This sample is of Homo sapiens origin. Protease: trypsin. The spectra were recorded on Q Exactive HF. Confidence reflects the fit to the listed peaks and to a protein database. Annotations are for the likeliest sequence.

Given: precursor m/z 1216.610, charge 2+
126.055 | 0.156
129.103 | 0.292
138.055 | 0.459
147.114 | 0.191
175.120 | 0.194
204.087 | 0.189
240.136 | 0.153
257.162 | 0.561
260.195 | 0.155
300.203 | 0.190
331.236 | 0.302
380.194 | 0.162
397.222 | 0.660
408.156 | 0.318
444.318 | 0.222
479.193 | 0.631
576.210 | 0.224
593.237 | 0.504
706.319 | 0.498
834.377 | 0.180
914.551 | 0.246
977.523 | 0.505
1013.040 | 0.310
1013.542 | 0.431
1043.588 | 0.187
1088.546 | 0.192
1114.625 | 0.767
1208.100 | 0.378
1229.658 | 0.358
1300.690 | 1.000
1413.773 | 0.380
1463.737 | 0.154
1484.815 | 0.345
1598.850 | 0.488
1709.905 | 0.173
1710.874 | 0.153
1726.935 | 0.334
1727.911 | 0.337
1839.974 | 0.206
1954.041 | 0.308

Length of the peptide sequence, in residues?
22 amino acid residues.

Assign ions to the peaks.
- 147.114: y1 +K
- 260.195: y2 +L
- 331.236: y3 +A
- 444.318: y4 +L
- 914.551: y8
- 1043.588: y9 +E
- 1114.625: y10 +A
- 1229.658: y11 +D
- 1300.690: y12 +A
- 1413.773: y13 +I
- 1484.815: y14 +A
- 1598.850: y15 +N
- 1726.935: y16 +Q
- 1839.974: y17 +L
- 1954.041: y18 +N
- 977.523: y18²⁺
- 1013.040: y19²⁺ +A
- 1088.546: y20²⁺ +C(triox)
- 257.162: b2 +KQ
- 408.156: b3 +C(triox)
- 479.193: b4 +A
- 593.237: b5 +N
- 706.319: b6 +L
- 834.377: b7 +Q
- 129.103: y1-H2O
- 1709.905: y16-NH3
- 240.136: b2-NH3
- 576.210: b5-NH3
- 1208.100: p-NH3²⁺
- 1013.542: y19²⁺ M+1

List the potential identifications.
KQC(triox)ANLQNAIADAEQRGELALK (prob. 90%)